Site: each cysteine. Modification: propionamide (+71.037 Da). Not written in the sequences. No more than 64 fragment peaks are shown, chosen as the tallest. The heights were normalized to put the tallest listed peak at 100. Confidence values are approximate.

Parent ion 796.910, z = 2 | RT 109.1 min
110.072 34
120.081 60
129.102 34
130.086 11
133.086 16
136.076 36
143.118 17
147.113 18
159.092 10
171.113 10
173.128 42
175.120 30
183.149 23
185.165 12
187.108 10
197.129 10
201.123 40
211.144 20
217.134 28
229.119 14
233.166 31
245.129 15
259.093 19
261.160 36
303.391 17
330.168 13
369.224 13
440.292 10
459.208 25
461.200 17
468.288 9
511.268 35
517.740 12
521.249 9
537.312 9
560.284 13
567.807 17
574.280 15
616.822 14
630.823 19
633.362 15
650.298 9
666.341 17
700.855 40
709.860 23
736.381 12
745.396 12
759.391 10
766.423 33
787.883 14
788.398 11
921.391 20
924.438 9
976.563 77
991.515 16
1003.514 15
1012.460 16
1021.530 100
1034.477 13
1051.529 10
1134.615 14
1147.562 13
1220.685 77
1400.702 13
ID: SLEELPVDIILASVG with a calcium ion in place of two protons (+37.947 Da) (unlocalised)
Chance of being right: 90%
Protein: Coatomer subunit gamma-1 (COPG1, Q9Y678) | Residues: 860-874 | Species: Homo sapiens
Explained peaks:
1021.530: y10
173.128: a2
201.123: b2
459.208: b4
921.391: b8
1003.514: y10-H2O
1134.615: y11
1147.562: b10
1034.477: b9
1400.702: b13-H2O
330.168: b3
788.398: precursor-NH3 2+

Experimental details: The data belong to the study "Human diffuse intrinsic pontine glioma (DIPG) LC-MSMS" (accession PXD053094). The sample was obtained from Homo sapiens. Sample conditions: material: anti-Flag immunoprecipitate from whole-cell lysate; extract: Flag affinity pull-down, SDS-PAGE gel bands. Protease: trypsin. Note that the data were acquired on Q Exactive HF with HCD fragmentation.